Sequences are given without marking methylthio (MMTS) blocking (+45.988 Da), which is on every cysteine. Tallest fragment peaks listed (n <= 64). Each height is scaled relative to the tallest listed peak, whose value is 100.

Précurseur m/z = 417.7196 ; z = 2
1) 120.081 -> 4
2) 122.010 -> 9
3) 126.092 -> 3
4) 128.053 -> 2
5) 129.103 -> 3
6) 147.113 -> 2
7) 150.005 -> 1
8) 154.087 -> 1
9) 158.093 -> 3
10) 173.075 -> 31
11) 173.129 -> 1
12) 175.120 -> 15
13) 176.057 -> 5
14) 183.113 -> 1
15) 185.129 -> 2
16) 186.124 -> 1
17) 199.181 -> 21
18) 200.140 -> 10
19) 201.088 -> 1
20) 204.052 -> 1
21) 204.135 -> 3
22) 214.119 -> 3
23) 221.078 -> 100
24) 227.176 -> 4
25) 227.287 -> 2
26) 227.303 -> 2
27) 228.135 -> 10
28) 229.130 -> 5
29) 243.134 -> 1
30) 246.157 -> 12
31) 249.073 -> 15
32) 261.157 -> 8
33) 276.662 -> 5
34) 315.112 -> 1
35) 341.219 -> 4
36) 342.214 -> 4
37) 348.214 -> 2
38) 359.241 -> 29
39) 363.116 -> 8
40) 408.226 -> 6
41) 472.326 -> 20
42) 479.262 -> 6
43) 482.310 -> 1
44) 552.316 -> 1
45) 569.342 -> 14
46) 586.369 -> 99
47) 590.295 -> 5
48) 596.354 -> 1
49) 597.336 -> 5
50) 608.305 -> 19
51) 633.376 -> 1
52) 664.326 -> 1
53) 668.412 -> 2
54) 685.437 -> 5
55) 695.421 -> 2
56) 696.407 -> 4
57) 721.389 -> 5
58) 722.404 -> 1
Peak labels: [(175.120, "y1"), (246.157, "y2"), (359.241, "y3"), (472.326, "y4"), (586.369, "y5"), (685.437, "y6"), (249.073, "b2"), (363.116, "b3"), (158.093, "y1-NH3"), (229.130, "y2-NH3"), (342.214, "y3-NH3"), (569.342, "y5-NH3"), (668.412, "y6-NH3"), (122.010, "a1"), (221.078, "a2"), (185.129, "internal IA"), (186.124, "internal VN-CO"), (199.181, "internal II-CO"), (200.140, "internal NI-CO"), (214.119, "internal VN"), (227.176, "internal II"), (228.135, "internal NI"), (341.219, "internal NII")]
Sequence: CVNIIAR
Estimated confidence: almost certain
Mods: only the fixed ones; Calculated mass: 833.4252 Da; Explained intensity: 74%; Backbone bonds with an ion: 6 of 6; Protein match: Glutamate decarboxylase 2 (GAD2, Q42472); Species: Arabidopsis thaliana; Order not fixed by the main ion series: none

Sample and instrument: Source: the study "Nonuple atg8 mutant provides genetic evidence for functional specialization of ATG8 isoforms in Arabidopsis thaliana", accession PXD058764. The sample was prepared from Arabidopsis thaliana. Conditions of this sample: strain: Col-0; material: seedlings, 7-day-old; extract: streptavidin pull-down of biotinylated proteins, on-bead trypsin digest. enzyme=trypsin. Recorded with HCD fragmentation (instrument: Orbitrap Exploris 480).